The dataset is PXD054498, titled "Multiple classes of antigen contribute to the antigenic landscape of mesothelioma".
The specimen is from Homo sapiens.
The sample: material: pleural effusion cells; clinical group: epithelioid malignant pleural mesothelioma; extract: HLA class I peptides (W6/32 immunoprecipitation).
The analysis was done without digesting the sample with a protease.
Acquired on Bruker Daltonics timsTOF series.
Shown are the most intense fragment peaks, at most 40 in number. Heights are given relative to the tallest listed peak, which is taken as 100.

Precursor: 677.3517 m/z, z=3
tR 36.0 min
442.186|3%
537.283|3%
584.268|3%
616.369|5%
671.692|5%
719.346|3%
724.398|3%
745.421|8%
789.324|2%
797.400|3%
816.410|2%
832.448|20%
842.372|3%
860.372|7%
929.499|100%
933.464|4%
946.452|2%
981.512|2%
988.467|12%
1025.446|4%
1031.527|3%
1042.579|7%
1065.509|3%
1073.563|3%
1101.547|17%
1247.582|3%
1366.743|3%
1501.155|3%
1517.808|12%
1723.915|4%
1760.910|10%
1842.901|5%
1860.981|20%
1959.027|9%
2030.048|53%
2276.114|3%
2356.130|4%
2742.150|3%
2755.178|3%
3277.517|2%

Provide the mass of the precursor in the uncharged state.
First m/z − 1.00728, then × 3: 2029.033 Da.

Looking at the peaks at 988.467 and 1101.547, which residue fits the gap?
With a residue mass of 113.084, leucine or isoleucine (L/I) matches the gap of 113.080.

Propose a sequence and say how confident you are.
1. APTNEAFEKIPSETLNRI | 99%

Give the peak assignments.
ion	m/z
internal-PTNE	442.186
b6	584.268
y5	616.369
y6	745.421
y7	832.448
b8-H2O	842.372
b8	860.372
y8	929.499
b9	988.467
y9	1042.579
a10	1073.563
b10	1101.547
y13	1517.808
y15	1760.910
y17	1959.027
parent	2030.048

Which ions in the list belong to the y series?
y5, y6, y7, y8, y9, y13, y15 and y17.

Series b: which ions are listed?
b6, b8, b9 and b10.

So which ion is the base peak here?
The peak at m/z 929.499 is assigned to y8, which represents the last 8 residues (PSETLNRI), charge 1+.